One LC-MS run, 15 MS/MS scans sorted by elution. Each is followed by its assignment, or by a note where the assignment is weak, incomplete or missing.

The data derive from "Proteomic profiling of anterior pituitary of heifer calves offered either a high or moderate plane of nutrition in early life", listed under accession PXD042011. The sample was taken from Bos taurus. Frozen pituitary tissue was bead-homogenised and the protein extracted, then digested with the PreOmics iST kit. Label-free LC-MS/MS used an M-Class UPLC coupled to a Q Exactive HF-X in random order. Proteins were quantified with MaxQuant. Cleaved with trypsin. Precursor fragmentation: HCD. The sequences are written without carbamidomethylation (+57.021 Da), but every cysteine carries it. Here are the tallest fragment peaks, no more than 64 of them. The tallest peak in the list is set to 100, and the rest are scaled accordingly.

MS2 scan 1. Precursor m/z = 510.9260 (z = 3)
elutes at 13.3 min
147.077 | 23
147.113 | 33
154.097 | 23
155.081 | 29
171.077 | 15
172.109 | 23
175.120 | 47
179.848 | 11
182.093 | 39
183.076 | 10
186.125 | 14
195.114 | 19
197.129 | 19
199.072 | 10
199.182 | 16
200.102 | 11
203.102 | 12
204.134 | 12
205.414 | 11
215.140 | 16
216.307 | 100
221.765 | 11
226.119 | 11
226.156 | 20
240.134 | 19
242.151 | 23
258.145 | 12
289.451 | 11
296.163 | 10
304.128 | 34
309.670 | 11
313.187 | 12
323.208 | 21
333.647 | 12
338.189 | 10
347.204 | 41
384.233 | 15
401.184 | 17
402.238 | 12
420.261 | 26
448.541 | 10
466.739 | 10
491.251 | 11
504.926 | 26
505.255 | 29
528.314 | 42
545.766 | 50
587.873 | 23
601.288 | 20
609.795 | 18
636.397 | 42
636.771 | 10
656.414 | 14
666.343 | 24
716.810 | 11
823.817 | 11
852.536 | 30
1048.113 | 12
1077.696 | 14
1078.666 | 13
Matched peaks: y10++ (545.766) | y1+ (175.120) | y3+ (347.204) | b2-H2O+ (182.093) | precursor-NH3+++ (505.255) | precursor-H2O+++ (504.926) | y12++ (666.343) | a2+ (172.109) | y11-NH3++ (601.288) | y11++ (609.795) | b3+ (313.187) | b2+ (200.102) | y5++ (309.670) | b3-NH3+ (296.163) | b2-NH3+ (183.076)
First choice: QALQASQADRDTAR
Estimated probability: 99%

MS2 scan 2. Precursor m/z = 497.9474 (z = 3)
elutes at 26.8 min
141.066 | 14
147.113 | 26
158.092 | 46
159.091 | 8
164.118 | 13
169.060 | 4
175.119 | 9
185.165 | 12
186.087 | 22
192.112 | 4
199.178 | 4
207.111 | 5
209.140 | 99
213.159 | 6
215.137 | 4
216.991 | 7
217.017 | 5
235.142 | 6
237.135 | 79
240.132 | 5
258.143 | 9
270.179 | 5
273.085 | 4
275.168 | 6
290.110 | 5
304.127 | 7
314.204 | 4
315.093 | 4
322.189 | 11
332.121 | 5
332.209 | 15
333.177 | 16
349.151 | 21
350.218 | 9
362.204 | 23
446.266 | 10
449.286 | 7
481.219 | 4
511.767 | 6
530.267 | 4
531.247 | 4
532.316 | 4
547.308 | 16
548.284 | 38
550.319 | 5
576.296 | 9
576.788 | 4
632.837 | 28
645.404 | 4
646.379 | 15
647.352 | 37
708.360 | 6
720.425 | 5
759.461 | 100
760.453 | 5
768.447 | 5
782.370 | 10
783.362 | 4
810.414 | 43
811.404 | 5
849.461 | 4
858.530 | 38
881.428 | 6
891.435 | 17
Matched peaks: y1-NH3+ (158.092) | y10++ (632.837) | y1+ (175.119) | y9++ (576.296) | y8++ (511.767)
First choice: VKLEAEINTYRR
Estimated probability: 90%
Probably co-isolated: HVLVTLGEK (2+, m/z 498.30): y1+ (147.113) | b2+ (237.135) | y3+ (333.177) | b3+ (350.218) | b4+ (449.286) | y5+ (547.308) | y6+ (646.379) | y7+ (759.461) | y8+ (858.530)

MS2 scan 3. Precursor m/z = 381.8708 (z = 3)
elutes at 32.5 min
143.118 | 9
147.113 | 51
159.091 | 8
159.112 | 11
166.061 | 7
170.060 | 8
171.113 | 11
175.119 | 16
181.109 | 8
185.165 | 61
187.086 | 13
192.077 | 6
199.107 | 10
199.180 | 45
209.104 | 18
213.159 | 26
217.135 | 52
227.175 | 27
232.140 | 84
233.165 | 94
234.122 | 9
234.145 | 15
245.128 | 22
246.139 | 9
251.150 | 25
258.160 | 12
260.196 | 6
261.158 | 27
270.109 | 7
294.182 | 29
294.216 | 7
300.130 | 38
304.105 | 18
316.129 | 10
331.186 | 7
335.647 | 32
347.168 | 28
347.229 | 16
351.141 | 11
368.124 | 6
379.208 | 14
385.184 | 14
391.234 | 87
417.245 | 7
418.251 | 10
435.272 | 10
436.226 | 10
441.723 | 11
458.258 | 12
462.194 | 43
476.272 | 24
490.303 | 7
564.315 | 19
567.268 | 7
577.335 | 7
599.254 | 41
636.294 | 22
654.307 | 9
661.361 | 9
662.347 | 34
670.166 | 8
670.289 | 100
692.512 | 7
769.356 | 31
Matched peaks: y3+ (391.234) | y1+ (147.113) | y2+ (294.182) | b2+ (251.150) | b6-H2O+ (636.294) | b3+ (379.208) | b4+ (436.226) | b6+ (654.307) | y5+ (577.335) | b5+ (567.268) | y4+ (490.303)
First choice: LHQGMSVPFK
Estimated probability: 99%
Probably co-isolated: FLIVAHDDGR (3+, m/z 381.54): y1+ (175.119) | y2+ (232.140) | b2+ (261.158) | y3+ (347.168) | y4+ (462.194) | y5+ (599.254) | y6+ (670.289) | y7+ (769.356)

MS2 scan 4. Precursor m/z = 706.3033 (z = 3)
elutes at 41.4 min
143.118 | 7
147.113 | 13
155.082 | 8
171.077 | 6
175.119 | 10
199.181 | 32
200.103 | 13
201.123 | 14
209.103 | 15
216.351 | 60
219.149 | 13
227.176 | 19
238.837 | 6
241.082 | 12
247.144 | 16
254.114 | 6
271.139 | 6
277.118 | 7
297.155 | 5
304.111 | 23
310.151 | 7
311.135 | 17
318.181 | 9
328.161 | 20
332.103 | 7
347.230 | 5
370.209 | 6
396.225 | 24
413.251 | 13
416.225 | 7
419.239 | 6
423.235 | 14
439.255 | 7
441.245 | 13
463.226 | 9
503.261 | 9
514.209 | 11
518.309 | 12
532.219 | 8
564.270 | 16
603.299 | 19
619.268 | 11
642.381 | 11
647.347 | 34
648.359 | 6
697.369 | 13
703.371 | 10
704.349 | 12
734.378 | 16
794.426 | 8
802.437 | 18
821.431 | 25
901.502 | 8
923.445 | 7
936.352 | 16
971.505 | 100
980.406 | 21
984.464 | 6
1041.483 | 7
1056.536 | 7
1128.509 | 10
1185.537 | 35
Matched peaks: b6+ (647.347) | y8+ (936.352) | b2+ (209.103) | b5+ (518.309) | y5+ (619.268) | b7+ (794.426) | b8+ (923.445) | b4+ (419.239)
First choice: HAPLVEFEEEDSDEREAD
Estimated probability: 90%

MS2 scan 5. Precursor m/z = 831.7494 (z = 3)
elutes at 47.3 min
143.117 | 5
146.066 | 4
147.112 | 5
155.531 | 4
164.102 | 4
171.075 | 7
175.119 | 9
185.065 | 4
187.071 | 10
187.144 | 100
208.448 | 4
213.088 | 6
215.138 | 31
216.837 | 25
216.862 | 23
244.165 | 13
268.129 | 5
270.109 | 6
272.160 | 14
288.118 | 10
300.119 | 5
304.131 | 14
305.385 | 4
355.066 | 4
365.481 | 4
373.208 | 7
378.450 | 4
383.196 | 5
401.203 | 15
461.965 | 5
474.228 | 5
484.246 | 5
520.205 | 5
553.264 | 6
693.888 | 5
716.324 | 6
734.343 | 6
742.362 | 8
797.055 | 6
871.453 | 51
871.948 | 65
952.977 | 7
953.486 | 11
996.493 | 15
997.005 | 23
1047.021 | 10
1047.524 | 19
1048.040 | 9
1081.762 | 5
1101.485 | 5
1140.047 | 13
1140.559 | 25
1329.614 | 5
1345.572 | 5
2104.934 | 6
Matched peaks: a2+ (187.144) | y16++ isotope (871.948) | y16++ (871.453) | b2+ (215.138) | y19++ isotope (1047.524) | b4+ (401.203) | y18++ (996.493) | b3+ (272.160) | a3+ (244.165) | y21++ (1140.047) | y17++ isotope (953.486) | int GE (187.071) | int GET (288.118) | y19++ (1047.021) | y1+ (175.119) | a4+ (373.208) | y17++ (952.977) | b7-H2O+ (734.343) | int GET-H2O (270.109) | b4-H2O+ (383.196) | b5-H2O+ (484.246)
First choice: TLGETSYPVENASAPRPSSQFVR
Estimated probability: 90%

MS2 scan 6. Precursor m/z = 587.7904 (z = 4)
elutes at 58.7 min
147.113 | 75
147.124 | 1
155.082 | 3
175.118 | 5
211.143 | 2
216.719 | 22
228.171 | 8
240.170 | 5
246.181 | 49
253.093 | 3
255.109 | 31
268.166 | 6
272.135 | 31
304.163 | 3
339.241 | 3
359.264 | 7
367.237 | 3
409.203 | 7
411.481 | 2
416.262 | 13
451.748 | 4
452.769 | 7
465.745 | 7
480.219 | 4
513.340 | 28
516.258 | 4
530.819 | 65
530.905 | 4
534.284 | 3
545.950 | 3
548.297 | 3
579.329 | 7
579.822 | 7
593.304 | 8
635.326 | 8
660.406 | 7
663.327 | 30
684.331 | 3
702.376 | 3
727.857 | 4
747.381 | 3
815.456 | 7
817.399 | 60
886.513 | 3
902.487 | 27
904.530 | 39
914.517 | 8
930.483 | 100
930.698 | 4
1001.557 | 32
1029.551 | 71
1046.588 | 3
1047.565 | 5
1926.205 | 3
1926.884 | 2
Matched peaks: b5+ (593.304) | y1+ (175.118) | y13++ (727.857) | b4+ (480.219) | b2+ (253.093) | b7+ (747.381) | y2+ (304.163) | y9++ (534.284) | y12++ (684.331)
First choice: DHINLPGFSGENPLRGPNEER
Estimated probability: 90%
Probably co-isolated: DRPFFPGLVK (2+, m/z 588.33): y1+ (147.113) | y2+ (246.181) | b2+ (272.135) | y3+ (359.264) | y5+ (513.340) | b4+ (516.258) | y6+ (660.406) | b5+ (663.327) | b7+ (817.399) | y8+ (904.530) | b8+ (930.483) | b9+ (1029.551)

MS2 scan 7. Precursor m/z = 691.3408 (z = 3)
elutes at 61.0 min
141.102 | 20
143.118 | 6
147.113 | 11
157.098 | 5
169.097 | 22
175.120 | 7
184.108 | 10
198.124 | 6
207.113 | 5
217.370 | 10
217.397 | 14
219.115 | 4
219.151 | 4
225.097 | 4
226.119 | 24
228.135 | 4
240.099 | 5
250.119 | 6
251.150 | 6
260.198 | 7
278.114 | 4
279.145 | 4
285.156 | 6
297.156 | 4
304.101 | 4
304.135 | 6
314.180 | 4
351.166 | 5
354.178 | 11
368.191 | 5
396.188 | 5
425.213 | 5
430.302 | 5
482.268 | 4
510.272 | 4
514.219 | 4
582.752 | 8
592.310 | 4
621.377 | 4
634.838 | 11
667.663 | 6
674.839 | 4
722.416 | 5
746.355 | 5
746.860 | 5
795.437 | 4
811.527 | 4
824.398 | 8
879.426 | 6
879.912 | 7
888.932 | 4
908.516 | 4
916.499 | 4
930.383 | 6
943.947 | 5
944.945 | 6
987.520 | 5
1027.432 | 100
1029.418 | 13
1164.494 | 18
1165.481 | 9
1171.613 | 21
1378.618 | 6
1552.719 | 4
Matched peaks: b2-NH3+ (169.097) | y10+ (1164.494) | y1+ (147.113) | y10++ (582.752) | y16++ (879.912) | b4-H2O++ (198.124) | y17++ (943.947) | b9+ (908.516) | b13++ (674.839) | b3-NH3+ (297.156) | b3+ (314.180)
First choice: KGQVPAEVVPDPMDM[+15.9949]SLDK
Estimated probability: 80%
Runners-up: KGQVPAEVVPDPM[+15.9949]DMSLDK (confidence 5%); none of these (confidence 15%)
Too few site-determining ions to place the modification firmly.

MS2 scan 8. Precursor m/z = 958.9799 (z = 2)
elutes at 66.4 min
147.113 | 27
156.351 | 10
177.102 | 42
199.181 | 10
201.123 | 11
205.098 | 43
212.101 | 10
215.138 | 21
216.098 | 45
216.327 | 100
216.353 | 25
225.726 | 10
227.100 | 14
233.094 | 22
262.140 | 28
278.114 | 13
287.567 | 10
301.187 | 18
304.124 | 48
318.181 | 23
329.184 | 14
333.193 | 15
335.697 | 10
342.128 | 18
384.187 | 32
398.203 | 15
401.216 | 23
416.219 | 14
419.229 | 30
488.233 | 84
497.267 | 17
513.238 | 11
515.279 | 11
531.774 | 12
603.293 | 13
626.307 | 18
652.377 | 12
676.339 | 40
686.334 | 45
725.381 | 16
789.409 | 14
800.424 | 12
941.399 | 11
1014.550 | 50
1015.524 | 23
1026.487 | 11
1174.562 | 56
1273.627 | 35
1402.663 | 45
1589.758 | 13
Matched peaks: y10+ (1174.562) | y9+ (1014.550) | b3+ (216.098) | y12+ (1402.663) | y5+ (676.339) | y11+ (1273.627) | y1+ (147.113) | b7-H2O+ (626.307) | a4+ (301.187) | b6-H2O+ (497.267) | b8-H2O+ (725.381) | y2+ (333.193) | b5-H2O+ (398.203) | b4+ (329.184) | b5+ (416.219) | b6+ (515.279)
First choice: TGGLSVEVCGPALSQQWK
Estimated probability: 99%

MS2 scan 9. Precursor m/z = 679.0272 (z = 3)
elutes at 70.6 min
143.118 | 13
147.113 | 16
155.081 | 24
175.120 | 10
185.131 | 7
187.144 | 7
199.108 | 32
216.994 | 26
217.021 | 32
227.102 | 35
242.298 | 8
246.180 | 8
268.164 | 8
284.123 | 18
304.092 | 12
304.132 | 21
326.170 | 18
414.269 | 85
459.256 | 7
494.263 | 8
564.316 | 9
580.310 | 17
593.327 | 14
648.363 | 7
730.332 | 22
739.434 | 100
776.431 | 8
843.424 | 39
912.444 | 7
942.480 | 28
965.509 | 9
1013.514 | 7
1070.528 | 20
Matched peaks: y7+ (739.434) | y4+ (414.269) | b8+ (843.424) | int PE (227.102) | int PE-CO (199.108) | b9+ (942.480) | int GP (155.081) | b7+ (730.332) | b11+ (1070.528) | int PLD (326.170) | int GPE (284.123) | y1+ (147.113) | int PLDPAV (593.327) | a2+ (143.118) | y2+ (246.180) | int PAV (268.164) | b10+ (1013.514)
First choice: AVGMHSFLVAGPEPLDPAVK
Estimated probability: 90%

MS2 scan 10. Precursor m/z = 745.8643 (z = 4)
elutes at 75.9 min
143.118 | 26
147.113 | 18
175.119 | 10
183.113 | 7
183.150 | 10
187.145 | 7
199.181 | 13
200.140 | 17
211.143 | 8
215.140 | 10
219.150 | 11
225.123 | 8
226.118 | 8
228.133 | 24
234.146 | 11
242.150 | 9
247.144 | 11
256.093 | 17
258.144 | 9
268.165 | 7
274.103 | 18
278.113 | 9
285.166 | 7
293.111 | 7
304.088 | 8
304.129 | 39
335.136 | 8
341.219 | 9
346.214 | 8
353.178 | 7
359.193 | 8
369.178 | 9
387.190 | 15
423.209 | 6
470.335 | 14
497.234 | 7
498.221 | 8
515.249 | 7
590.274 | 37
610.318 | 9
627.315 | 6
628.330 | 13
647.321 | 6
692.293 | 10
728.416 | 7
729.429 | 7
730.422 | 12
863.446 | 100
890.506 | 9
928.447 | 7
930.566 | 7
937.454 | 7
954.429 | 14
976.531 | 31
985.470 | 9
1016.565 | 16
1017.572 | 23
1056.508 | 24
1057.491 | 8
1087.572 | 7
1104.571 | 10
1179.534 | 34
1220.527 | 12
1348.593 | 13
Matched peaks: y11++ (590.274) | y11+ (1179.534) | b10+ (1056.508) | y1+ (147.113) | y9+ (954.429) | y2+ (234.146) | b9+ (985.470)
First choice: KPPTMSIDDAYELLNLPQGQGPHDESK
Estimated probability: 90%
Probably co-isolated: GSELQLPFQACLK (2+, m/z 745.89): b3+ (274.103) | b4+ (387.190) | b5+ (515.249) | b6+ (628.330) | y7+ (863.446) | y8+ (976.531)

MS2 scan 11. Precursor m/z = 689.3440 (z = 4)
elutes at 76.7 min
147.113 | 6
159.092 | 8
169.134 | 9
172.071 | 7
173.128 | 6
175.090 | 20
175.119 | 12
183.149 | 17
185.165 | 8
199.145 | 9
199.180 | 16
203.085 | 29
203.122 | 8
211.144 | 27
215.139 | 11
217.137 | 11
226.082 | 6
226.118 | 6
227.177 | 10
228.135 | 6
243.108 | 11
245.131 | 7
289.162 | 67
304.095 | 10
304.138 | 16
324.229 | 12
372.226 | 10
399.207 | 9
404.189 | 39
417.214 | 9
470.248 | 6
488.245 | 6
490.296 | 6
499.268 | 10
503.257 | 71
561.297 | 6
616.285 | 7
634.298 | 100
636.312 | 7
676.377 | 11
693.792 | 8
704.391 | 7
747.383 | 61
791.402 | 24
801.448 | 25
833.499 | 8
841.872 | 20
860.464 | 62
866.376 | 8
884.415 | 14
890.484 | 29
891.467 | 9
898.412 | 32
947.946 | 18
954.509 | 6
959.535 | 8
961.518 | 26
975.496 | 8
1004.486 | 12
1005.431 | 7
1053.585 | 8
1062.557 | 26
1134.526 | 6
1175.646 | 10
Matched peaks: y6+ (634.298) | y5+ (503.257) | y3+ (289.162) | y8+ (860.464) | y7+ (747.383) | y4+ (404.189) | b16++ (898.412) | b15++ (841.872) | b17++ (947.946) | int LL-CO (199.180) | b18++ (1004.486) | y1+ (175.119) | int LM-CO (217.137) | int LL (227.177) | b4+ (499.268) | b2+ (199.145) | b7+ (866.376) | y9+ (959.535) | int LM (245.131) | y6-H2O+ (616.285) | int NL (228.135)
First choice: VVYHHDDKDGSLSDNLVLLMVDGGR
Estimated probability: 99%

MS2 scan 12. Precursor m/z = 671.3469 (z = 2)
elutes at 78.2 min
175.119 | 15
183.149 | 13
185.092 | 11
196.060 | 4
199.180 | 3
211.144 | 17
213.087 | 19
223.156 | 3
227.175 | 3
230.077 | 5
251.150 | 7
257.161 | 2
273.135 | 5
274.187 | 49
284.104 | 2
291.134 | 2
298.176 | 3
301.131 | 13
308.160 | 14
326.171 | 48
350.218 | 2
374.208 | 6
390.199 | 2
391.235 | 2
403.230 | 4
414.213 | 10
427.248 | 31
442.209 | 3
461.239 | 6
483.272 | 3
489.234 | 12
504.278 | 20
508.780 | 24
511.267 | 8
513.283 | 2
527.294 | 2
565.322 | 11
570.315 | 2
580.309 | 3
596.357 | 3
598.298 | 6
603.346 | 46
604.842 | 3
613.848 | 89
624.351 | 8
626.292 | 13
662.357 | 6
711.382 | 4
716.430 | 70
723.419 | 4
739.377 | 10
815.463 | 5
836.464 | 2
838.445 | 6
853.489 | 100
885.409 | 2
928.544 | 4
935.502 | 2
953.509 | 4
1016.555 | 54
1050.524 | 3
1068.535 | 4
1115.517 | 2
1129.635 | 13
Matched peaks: y1+ (175.119) | b2+ (227.175) | a2+ (199.180) | y9+ (1115.517) | y7+ (885.409)
First choice: ILVMAVYDFDR
Estimated probability: 90%

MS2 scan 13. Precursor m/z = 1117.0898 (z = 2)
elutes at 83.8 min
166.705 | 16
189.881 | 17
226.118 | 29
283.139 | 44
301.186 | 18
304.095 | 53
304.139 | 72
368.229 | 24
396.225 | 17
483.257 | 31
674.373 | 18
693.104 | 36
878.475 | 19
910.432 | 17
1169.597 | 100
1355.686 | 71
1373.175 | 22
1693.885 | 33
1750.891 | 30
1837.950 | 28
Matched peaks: y11+ (1169.597) | y13+ (1355.686) | b3+ (283.139) | y16+ (1693.885) | b5+ (483.257) | y17+ (1750.891) | int PQ (226.118) | y18+ (1837.950) | a4+ (368.229) | b9+ (878.475) | y3+ (301.186) | b4+ (396.225)
First choice: GPQISGPQISVPDVDLSLEGPK
Estimated probability: 90%

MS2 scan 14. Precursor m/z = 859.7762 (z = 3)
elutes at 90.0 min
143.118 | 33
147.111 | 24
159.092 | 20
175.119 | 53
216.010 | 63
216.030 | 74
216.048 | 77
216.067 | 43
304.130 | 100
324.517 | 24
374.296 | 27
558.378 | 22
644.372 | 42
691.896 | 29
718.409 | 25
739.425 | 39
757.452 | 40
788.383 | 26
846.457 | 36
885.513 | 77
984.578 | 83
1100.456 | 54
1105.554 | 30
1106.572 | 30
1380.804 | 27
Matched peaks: y8+ (984.578) | y7+ (885.513) | b10+ (1100.456) | y1+ (175.119) | y5+ (644.372) | y6+ (757.452) | y12++ (739.425) | y11+ (1380.804) | Imm-W (159.092)
First choice: EKPEEEASAEPPWLVQLQLVER
Estimated probability: 90%

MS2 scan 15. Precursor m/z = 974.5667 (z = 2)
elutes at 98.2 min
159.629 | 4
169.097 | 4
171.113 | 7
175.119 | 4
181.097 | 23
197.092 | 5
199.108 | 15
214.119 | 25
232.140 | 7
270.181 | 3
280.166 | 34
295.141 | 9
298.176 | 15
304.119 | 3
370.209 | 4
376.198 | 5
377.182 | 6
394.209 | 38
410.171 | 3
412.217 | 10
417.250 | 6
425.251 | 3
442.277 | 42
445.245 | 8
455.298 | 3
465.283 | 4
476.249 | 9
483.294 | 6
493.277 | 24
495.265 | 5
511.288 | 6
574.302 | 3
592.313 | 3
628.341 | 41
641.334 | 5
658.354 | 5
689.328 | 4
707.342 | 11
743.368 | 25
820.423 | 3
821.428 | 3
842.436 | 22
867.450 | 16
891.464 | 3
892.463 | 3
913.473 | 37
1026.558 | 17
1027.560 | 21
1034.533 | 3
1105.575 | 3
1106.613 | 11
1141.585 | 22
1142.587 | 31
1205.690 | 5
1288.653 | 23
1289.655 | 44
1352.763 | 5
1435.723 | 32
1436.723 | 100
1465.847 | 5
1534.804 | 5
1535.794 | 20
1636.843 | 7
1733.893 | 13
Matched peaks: y12+ (1106.613) | b6+ (483.294) | y15+ (1465.847) | y13+ (1205.690) | y14+ (1352.763) | b5+ (370.209) | b6-H2O+ (465.283) | a6+ (455.298)
First choice: IAGAGILFVGGGIGGTILYAK
Estimated probability: 90%
Probably co-isolated: VNPTVFFDIAVDGEPLGR (2+, m/z 973.50): y1+ (175.119) | b2+ (214.119) | y2+ (232.140) | b4+ (412.217) | y4+ (442.277) | b5+ (511.288) | y6+ (628.341) | b6+ (658.354) | y7+ (743.368) | y8+ (842.436) | y9+ (913.473) | y10+ (1026.558) | y11+ (1141.585) | y12+ (1288.653) | y13+ (1435.723) | y14+ (1534.804)